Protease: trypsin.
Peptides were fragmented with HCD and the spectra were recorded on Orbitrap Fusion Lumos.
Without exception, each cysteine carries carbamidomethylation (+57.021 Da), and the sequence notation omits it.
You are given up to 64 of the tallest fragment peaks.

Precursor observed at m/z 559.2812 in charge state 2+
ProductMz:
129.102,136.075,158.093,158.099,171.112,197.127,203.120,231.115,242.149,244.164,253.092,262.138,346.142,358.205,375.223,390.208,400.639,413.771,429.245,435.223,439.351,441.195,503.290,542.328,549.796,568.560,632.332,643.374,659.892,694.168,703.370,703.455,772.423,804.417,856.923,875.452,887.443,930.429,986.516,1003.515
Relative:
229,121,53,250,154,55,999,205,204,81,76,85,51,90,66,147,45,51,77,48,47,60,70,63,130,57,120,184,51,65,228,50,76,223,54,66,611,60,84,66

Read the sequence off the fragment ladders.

Neutral precursor mass: 1116.548 Da, from m/z 559.2812 at charge 2+.

Stepping through the y ions from the C-terminus, beginning from water plus a proton (19.018):
y2 244.164: +225.146 = possibly K + P (order not shown)
y3 358.205: +114.041 = N
y4 429.245: +71.040 = A
y5 542.328: +113.083 = L/I
y6 643.374: +101.046 = T
y7 772.423: +129.049 = E
y8 887.443: +115.020 = D
y9 986.516: +99.073 = V
Remaining mass between the last y ion and MH+: 131.04 = M

The b ions, taken from the N-terminus, build up from a proton (1.007):
b2 231.115: +230.108 = possibly E + T, or M + V (order not shown)
b3 346.142: +115.027 = D

Result: MVDETLAN<gap 225.146>, incomplete where a mass is shown. Read L as L or I.

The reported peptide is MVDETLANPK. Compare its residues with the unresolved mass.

225.146 = PK (calculated 225.148)
The whole peptide comes to 1116.549 Da, against 1116.548 measured.

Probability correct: 0.99
Peak assignments: 203.120 [a2] | 887.443 [y8] | 129.102 [y1-H2O] | 231.115 [b2] | 643.374 [y6] | 358.205 [y3] | 986.516 [y9] | 244.164 [y2] | 429.245 [y4] | 772.423 [y7] | 542.328 [y5] | 346.142 [b3] | 435.223 [y8-H2O(2+)]
Probably mixed in: LGAATAELSQR [z=2] - 171.112 [b2] | 242.149 [b3] | 390.208 [y3] | 503.290 [y4] | 632.332 [y5] | 703.370 [y6] | 804.417 [y7] | 875.452 [y8] | 1003.515 [y10]